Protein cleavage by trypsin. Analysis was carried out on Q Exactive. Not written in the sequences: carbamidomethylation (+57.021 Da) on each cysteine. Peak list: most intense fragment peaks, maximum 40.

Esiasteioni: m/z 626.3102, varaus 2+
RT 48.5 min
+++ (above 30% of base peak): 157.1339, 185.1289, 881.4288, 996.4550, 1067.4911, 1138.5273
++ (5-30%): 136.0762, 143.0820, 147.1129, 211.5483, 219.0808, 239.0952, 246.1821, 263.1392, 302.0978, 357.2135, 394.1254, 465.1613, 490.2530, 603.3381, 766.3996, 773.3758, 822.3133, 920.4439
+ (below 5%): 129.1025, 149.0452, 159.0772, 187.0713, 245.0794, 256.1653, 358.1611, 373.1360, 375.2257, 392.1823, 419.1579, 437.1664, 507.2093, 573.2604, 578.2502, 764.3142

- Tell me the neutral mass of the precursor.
  M = (m/z − 1.00728) × 2 = 1250.606 Da.

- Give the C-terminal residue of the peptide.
  Lysine, written K.

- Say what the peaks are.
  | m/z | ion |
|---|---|
| 147.1129 | y1 +K |
| 246.1821 | y2 +V |
| 375.2257 | y3 +E |
| 490.2530 | y4 +D |
| 603.3381 | y5 +L |
| 766.3996 | y6 +Y |
| 881.4288 | y7 +D |
| 996.4550 | y8 +D |
| 1067.4911 | y9 +A |
| 1138.5273 | y10 +A |
| 185.1289 | b2 +LA |
| 256.1653 | b3 +A |
| 129.1025 | y1-H2O |
| 357.2135 | y3-H2O |
| 157.1339 | a2 |
| 143.0820 | int. AA |
| 159.0772 | int. AD-CO |
| 187.0713 | int. AD |
| 245.0794 | int. DE |
| 302.0978 | int. ADD |
| 358.1611 | int. LDE |
| 373.1360 | int. AADD |
| 392.1823 | int. DYL |
| 394.1254 | int. DDY |
| 465.1613 | int. ADDY |
| 507.2093 | int. DDYL |
| 136.0762 | immonium Y |

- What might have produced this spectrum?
  LAADDYLDEVK (secure)

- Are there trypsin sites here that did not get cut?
  None were missed.

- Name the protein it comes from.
  Saccharopine dehydrogenase family protein (BruAb1_0361, Q57F24), residues 162 to 172.